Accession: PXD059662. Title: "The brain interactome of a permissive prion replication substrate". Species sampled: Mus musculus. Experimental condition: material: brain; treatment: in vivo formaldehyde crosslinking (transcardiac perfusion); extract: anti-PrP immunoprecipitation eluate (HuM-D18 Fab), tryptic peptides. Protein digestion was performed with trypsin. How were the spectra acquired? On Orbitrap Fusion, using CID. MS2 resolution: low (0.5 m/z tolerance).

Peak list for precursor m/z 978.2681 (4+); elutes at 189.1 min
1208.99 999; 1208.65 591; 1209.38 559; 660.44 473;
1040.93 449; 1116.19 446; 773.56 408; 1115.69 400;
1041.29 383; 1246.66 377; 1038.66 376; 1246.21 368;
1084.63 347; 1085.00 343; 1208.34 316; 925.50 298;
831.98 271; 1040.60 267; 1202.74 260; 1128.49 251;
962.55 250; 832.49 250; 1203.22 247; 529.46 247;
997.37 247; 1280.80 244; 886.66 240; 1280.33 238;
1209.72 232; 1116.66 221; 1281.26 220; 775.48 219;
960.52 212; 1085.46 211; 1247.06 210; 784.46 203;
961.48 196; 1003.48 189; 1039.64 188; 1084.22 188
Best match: (itraq8)-TAFDDAIAELDTLNEDSYK(itraq8)DSTLIMQLLR (confidence 0.90)
Formula: C157[13C]14H277N41[15N]2O58S
Calculated mass: 3909.0179 Da
Error: +6.5 ppm
Share of listed intensity explained: 26%
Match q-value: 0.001
Species: Mus musculus
Residues the ladder does not order: T1-A6, A8-L10, D11-T12, N14-E15, D16-T22, Q26-R29
Identified fragments: 529.46 y(4), 660.44 y(5), 773.56 y(6), 886.66 y(7), 1115.69 y(16)^2, 1280.33 y(19)^2, 925.50 b(6), 1038.66 b(7), 784.46 b(12)^2, 962.55 b(15)^2, 1039.64 b(7) iso1